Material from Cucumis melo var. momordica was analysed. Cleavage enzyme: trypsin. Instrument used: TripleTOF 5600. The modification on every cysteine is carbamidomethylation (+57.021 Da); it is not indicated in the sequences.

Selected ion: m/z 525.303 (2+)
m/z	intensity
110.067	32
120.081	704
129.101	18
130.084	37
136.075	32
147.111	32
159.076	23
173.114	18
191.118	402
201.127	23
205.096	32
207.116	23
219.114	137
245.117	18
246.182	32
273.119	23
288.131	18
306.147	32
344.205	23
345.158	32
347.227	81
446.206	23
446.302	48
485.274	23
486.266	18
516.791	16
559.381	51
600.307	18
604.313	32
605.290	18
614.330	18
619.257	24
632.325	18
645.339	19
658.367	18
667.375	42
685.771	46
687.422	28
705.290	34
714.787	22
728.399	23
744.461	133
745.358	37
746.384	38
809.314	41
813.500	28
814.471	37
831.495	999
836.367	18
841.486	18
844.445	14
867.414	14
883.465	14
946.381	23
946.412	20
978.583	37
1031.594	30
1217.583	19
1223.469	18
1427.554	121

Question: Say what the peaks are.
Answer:
147.111	y1 +K
246.182	y2 +V
347.227	y3 +T
446.302	y4 +V
559.381	y5 +I
744.461	y7 +GQ
831.495	y8 +S
219.114	b2 +AF
306.147	b3 +S
604.313	b6 +GQI
129.101	y1-H2O
130.084	y1-NH3
814.471	y8-NH3
288.131	b3-H2O
345.158	b4-H2O
191.118	a2
516.791	prec-NH3++
273.119	internal-SGQ
120.081	imm F

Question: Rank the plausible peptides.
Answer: AFSGQIVTVK
Probability: 0.99